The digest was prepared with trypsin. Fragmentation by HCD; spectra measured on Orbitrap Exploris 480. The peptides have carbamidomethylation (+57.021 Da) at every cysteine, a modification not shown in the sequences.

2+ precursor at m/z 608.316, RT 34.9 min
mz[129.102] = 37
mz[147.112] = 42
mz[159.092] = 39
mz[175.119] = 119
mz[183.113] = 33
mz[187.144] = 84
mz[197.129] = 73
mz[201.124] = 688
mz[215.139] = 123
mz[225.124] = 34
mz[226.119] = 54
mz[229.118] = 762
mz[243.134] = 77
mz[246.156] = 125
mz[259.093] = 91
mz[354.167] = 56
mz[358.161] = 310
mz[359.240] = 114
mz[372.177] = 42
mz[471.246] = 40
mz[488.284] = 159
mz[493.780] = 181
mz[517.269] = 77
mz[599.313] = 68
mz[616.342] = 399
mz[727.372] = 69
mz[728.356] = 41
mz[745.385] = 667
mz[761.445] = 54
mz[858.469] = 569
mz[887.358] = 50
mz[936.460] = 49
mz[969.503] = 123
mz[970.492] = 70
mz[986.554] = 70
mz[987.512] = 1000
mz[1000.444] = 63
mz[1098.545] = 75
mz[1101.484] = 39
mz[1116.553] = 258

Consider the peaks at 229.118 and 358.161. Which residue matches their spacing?
Peak-to-peak difference 129.043; matches glutamate (E), residue mass 129.043.

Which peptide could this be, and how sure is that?
VEELEQELAR [99%]

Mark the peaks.
y8 987.512 | b2 229.118 | a2 201.124 | y6 745.385 | y7 858.469 | y5 616.342 | b3 358.161 | y9 1116.553 | y4 488.284 | y2 246.156 | int EL-CO 215.139 | y8-H2O 969.503 | y1 175.119 | y3 359.240 | int EE 259.093 | int EL 243.134 | y9-H2O 1098.545 | y6-H2O 727.372 | precursor-H2O++ 599.313 | int EEL-H2O 354.167 | int EEL 372.177 | b4 471.246 | int EL-H2O 225.124

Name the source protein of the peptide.
Ubiquitin-like modifier-activating enzyme 5 (Uba5, Q8VE47), residues 12 to 21.

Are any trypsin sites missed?
Missed sites: 0.